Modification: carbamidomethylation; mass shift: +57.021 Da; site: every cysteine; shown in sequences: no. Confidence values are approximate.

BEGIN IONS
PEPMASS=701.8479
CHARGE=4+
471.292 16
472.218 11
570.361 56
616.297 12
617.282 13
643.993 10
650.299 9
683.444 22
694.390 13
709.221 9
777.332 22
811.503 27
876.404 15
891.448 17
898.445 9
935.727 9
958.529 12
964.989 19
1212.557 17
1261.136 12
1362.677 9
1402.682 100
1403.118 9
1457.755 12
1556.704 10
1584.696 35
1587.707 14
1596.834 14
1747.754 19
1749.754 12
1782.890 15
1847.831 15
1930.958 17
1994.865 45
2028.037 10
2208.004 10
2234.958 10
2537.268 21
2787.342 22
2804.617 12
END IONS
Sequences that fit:
- KWSCSQVFEGHTHYVM[Oxidation]QIVINPK - highly likely, 90%
Chemical formula: C126H190N34O35S2
Share of listed intensity explained: 51%
Organism: Mus musculus
Measured neutral mass: 2803.362 Da
Order not fixed by the main ion series: K1-Q6, E9-H13, I20-K23
Fragment assignments: y4 at 471.292 | y5 at 570.361 | y6 at 683.444 | b6 at 777.332 | y7 at 811.503 | b7 at 876.404 | y15(2+) at 891.448 | y8 at 958.529 | y16(2+) at 964.989 | precursor(2+) at 1402.682 | a13 at 1556.704 | b13 at 1584.696 | b14 at 1747.754 | y17 at 2028.037

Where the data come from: Species: Mus musculus. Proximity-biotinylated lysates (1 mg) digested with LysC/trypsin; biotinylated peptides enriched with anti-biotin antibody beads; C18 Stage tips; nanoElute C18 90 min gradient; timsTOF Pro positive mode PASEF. Sample conditions: treatment: proximity-dependent biotinylation of Lima1 interactors; extract: anti-biotin antibody enrichment of biotinylated peptides. Peptides were produced with trypsin as the protease. Instrument | timsTOF Pro. Fragment m/z values are singly charged equivalents where a charge could be assigned, and as recorded otherwise.